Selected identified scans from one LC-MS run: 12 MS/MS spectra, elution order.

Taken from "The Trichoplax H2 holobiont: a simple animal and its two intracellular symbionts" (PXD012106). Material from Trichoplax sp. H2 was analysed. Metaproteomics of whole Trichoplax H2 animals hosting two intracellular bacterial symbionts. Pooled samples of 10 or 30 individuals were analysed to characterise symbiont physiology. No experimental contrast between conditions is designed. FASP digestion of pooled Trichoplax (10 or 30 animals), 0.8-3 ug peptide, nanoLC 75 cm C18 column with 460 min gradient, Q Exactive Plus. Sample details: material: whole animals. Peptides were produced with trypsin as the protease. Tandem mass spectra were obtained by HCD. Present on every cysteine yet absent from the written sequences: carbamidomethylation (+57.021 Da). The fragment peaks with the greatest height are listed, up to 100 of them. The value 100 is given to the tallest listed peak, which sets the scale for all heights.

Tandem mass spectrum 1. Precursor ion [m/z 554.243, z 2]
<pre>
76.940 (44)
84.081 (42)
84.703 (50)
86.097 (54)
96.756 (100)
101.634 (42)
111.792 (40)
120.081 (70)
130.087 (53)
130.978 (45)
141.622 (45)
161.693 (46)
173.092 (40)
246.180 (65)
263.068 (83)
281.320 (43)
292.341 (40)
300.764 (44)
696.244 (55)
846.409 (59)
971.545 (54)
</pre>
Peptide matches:
1. M[Oxidation]DPNCVEVK [90%]
Cleavages seen: 2 of 8 | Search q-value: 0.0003 | Protein match: Uncharacterized protein (TRIADDRAFT_32264, B3SAJ0) | Protein positions: 292-300 | Residues whose order the peaks leave open: M1-D2, P3-E7, V8-K9
Ion assignments:
- imm. K-NH3, 84.081
- y1-NH3, 130.087
- y2, 246.180
- b2, 263.068

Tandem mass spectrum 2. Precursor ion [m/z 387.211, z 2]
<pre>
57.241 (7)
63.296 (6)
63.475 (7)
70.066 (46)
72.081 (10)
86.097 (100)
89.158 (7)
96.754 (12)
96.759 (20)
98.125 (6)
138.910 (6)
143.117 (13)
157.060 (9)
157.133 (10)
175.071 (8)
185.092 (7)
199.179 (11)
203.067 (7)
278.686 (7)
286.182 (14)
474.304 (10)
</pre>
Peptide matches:
1. SDPSIVR [85%]
2. other [15%]
Cleavages seen: 2 of 6 | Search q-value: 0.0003 | Protein match: EF-hand domain-containing protein (TRIADDRAFT_28010, B3S1B6) | Protein positions: 175-181 | Residues whose order the peaks leave open: S1-D2, S4-R7
Ion assignments:
- imm. P, 70.066
- imm. V, 72.081
- imm. L/I, 86.097
- a2, 175.071
- internal-PS, 185.092
- b2, 203.067
- y5 2+, 286.182
- y4, 474.304

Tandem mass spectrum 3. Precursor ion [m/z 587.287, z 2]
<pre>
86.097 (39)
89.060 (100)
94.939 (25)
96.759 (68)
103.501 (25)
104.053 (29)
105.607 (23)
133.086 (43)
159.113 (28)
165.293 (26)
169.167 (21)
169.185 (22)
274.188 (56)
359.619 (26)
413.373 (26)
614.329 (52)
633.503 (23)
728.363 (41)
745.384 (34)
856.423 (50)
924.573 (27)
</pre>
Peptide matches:
1. VSMGANPQDVR [90%]
Cleavages seen: 4 of 10 | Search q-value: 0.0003 | Protein match: Heat shock protein 60 (TRIADDRAFT_54071, B3RR11) | Protein positions: 132-142 | Residues whose order the peaks leave open: V1-M3, G4-A5, P7-D9, V10-R11
Ion assignments:
- imm. M, 104.053
- a2, 159.113
- y2, 274.188
- y5, 614.329
- y6, 728.363
- y8, 856.423

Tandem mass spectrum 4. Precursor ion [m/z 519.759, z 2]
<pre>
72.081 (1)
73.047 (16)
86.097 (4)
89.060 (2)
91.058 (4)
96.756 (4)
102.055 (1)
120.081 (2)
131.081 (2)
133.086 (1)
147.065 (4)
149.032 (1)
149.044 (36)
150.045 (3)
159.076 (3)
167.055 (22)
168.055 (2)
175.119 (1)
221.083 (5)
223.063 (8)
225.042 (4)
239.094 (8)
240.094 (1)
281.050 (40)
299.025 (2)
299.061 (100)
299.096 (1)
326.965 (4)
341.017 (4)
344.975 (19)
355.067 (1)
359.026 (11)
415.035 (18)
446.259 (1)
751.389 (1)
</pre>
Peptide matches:
1. ASEGTFIADK [90%]
Cleavages seen: 3 of 9 | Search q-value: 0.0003 | Protein match: Proteasome subunit beta (TRIADDRAFT_21588, B3RNU6) | Protein positions: 36-45 | Residues whose order the peaks leave open: A1-S2, G4-F6, I7-K10
Ion assignments:
- imm. L/I, 86.097
- imm. E, 102.055
- imm. F, 120.081
- a2, 131.081
- b2, 159.076
- y4, 446.259
- y7, 751.389

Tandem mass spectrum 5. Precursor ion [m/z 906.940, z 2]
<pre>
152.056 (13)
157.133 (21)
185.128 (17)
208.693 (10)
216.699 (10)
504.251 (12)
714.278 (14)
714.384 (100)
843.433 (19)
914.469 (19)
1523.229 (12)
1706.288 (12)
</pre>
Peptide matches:
1. AIIDDNQEAEPLQNSR [90%]
Cleavages seen: 5 of 15 | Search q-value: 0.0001 | Protein match: Vinculin (TRIADDRAFT_52110, B3RLT1) | Protein positions: 210-225 | Residues whose order the peaks leave open: A1-I2, I3-E8, P11-L12, Q13-R16
Ion assignments:
- a2, 157.133
- b2, 185.128
- y4, 504.251
- y6, 714.384
- y7, 843.433
- y8, 914.469

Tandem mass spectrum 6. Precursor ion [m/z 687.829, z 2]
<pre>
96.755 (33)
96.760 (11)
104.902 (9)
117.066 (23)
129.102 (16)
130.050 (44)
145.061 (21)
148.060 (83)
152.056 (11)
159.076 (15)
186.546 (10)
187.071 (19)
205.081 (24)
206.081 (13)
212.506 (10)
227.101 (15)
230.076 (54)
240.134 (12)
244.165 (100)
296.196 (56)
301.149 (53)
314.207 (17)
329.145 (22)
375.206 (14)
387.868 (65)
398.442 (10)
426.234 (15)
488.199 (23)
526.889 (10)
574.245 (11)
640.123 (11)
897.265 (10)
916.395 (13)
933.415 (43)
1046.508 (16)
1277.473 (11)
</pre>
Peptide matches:
1. GGDVINDLQNDSK [90%]
Cleavages seen: 3 of 12 | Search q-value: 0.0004 | Protein match: K Homology domain-containing protein (TRIADDRAFT_28388, B3S381) | Protein positions: 40-52 | Residues whose order the peaks leave open: G1-D3, N6-K13
Ion assignments:
- y1-H2O, 129.102
- b3, 230.076
- a4, 301.149
- b4, 329.145
- y5-NH3, 574.245
- y8-NH3, 916.395
- y8, 933.415
- y9, 1046.508

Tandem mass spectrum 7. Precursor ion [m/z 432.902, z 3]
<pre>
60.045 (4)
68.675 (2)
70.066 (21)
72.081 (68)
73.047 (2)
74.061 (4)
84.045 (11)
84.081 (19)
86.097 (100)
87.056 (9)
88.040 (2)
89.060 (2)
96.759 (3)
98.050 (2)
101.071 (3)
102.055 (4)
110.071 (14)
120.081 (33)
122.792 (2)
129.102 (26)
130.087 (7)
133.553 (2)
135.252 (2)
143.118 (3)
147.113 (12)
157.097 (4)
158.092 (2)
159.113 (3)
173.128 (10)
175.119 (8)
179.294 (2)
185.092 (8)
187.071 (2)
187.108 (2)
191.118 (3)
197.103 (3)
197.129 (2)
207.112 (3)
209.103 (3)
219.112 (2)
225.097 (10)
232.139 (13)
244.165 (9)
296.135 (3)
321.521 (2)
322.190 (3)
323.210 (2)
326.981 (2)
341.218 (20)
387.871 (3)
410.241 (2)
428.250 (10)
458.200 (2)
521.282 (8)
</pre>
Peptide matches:
1. ERDGLNALSPPK [90%]
Cleavages seen: 5 of 11 | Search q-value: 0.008 | Protein match: Sodium/potassium-transporting ATPase subunit alpha (TRIADDRAFT_63163, B3RIH3) | Protein positions: 42-53 | Residues whose order the peaks leave open: E1-G4, L5-L8
Ion assignments:
- imm. S, 60.045
- imm. P, 70.066
- y1 2+, 74.061
- imm. E-H2O, 84.045
- imm. K-NH3, 84.081
- imm. L/I, 86.097
- imm. N, 87.056
- imm. D, 88.040
- a1, 102.055
- y1-H2O, 129.102
- y1-NH3, 130.087
- y1, 147.113
- y2, 244.165
- y3-H2O, 323.210
- y3, 341.218
- y4-H2O, 410.241
- y4, 428.250
- b4, 458.200

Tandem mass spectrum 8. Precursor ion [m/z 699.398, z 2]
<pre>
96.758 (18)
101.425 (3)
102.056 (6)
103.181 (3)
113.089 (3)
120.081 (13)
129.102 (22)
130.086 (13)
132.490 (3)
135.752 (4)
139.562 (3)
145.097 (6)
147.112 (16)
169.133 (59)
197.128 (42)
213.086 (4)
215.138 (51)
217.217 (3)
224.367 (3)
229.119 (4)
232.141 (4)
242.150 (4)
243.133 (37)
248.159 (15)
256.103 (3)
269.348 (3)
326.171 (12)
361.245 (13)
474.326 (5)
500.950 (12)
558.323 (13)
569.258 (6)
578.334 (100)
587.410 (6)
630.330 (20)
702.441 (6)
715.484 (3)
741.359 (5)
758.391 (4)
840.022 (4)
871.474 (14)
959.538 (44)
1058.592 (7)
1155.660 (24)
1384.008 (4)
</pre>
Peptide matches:
1. IEPVEQDILLTK [99%]
Cleavages seen: 8 of 11 | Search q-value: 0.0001 | Protein match: FAM124 domain-containing protein (TRIADDRAFT_53522, B3RPG1) | Protein positions: 143-154 | Residues whose order the peaks leave open: I1-E2, P3-V4, E5-Q6
Ion assignments:
- imm. E, 102.056
- y1-H2O, 129.102
- y1-NH3, 130.086
- y1, 147.112
- internal-PV-CO, 169.133
- internal-PV, 197.128
- a2, 215.138
- internal-VE, 229.119
- b2, 243.133
- y2, 248.159
- internal-EPV, 326.171
- y3, 361.245
- y4, 474.326
- internal-PVEQD, 569.258
- y10 2+, 578.334
- y5, 587.410
- y6, 702.441
- y8, 959.538
- y10, 1155.660

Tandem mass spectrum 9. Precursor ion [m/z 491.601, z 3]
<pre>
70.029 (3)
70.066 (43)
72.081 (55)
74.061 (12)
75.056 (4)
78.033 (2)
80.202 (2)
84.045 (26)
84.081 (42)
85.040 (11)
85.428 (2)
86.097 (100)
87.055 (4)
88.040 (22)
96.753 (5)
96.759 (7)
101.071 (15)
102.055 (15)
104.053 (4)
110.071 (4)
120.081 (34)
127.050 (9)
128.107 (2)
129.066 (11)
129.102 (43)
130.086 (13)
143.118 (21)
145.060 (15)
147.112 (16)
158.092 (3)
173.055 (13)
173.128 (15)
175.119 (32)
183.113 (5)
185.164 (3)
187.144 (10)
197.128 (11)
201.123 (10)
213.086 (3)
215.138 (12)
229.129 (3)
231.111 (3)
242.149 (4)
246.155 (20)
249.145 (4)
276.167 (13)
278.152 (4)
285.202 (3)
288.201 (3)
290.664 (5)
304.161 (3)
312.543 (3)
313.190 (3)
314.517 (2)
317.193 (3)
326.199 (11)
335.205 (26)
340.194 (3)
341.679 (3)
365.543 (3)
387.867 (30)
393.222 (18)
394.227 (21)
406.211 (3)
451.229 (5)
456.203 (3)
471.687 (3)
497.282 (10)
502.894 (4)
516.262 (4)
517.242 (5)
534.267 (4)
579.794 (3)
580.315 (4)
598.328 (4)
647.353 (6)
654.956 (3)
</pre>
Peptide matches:
1. RKPDTVEIQQMK [99%]
Cleavages seen: 8 of 11 | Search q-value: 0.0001 | Protein match: FERM domain-containing protein (TRIADDRAFT_25177, B3RY21) | Protein positions: 291-302 | Residues whose order the peaks leave open: R1-K2, P3-D4, V6-E7
Ion assignments:
- imm. P, 70.066
- imm. V, 72.081
- y1 2+, 74.061
- imm. E-H2O, 84.045
- imm. K-NH3, 84.081
- imm. L/I, 86.097
- imm. D, 88.040
- imm. Q, 101.071
- imm. E, 102.055
- imm. M, 104.053
- y1-H2O, 129.102
- y1-NH3, 130.086
- y1, 147.112
- b4 2+, 249.145
- y2, 278.152
- b2, 285.202
- b5-H2O 2+, 290.664
- b6-H2O 2+, 340.194
- y3, 406.211
- b4, 497.282
- y4-H2O, 516.262
- y4-NH3, 517.242
- y4, 534.267
- b5-H2O, 580.315
- b5, 598.328
- y5, 647.353

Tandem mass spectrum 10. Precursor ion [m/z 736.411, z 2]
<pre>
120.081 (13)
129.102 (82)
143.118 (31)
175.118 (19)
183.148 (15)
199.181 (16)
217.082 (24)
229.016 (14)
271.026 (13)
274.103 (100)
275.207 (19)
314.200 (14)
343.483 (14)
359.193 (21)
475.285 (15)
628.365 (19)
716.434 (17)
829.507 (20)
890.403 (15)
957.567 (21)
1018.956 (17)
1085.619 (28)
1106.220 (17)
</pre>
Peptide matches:
1. SEGIQQLLQAEKK [99%]
Cleavages seen: 8 of 12 | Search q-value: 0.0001 | Protein match: V-type proton ATPase subunit G (TRIADDRAFT_63629, B3RND3) | Protein positions: 5-17 | Residues whose order the peaks leave open: S1-E2, L8-Q9, A10-E11
Ion assignments:
- y1-H2O, 129.102
- b2, 217.082
- b3, 274.103
- y2, 275.207
- y4, 475.285
- y11 2+, 628.365
- y6, 716.434
- y7, 829.507
- y8, 957.567
- y9, 1085.619

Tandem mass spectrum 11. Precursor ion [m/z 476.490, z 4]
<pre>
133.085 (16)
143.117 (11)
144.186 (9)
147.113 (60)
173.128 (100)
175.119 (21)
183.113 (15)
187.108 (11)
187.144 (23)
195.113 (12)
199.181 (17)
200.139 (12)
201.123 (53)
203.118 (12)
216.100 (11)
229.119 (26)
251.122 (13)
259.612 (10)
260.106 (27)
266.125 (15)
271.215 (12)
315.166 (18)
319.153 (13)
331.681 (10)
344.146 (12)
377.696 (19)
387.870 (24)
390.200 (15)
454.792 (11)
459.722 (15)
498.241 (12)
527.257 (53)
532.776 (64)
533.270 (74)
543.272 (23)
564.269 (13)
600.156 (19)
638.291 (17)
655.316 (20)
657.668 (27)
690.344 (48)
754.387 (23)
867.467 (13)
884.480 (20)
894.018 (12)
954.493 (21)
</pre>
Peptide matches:
1. AKDVEFMQSLVQHQDK [99%]
Cleavages seen: 11 of 15 | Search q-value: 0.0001 | Protein match: Importin subunit alpha (TRIADDRAFT_56212, B3RXH6) | Protein positions: 470-485 | Residues whose order the peaks leave open: A1-K2, V4-E5, M7-Q8, Q14-D15
Ion assignments:
- y1, 147.113
- internal-SL-CO, 173.128
- b2-NH3, 183.113
- b2, 200.139
- internal-SL, 201.123
- internal-QS, 216.100
- internal-VE, 229.119
- internal-MQ, 260.106
- internal-QH, 266.125
- b3, 315.166
- y5-H2O 2+, 319.153
- internal-DVE, 344.146
- y6 2+, 377.696
- y3, 390.200
- y4, 527.257
- y9-H2O 2+, 532.776
- y9-NH3 2+, 533.270
- b5, 543.272
- y5-NH3, 638.291
- y5, 655.316
- b6, 690.344
- y6, 754.387
- y7, 867.467
- y8, 954.493

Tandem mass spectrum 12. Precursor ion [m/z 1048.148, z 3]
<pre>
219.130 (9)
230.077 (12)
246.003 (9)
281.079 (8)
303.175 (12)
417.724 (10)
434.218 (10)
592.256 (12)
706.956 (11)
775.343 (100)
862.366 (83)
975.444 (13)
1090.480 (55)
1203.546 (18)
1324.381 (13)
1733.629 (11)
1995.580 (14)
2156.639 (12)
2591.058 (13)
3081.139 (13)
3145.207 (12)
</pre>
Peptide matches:
1. KTEPCQSFVDGDLVESFLDLSPEDMQR [90%]
Cleavages seen: 7 of 26 | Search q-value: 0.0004 | Protein match: DNA damage-binding protein 1 (TRIADDRAFT_18324, B3RLC6) | Protein positions: 1076-1102 | Residues whose order the peaks leave open: K1-F17, P22-D24, Q26-R27
Ion assignments:
- y2, 303.175
- y3, 434.218
- y6, 775.343
- y7, 862.366
- y8, 975.444
- y9, 1090.480
- y10, 1203.546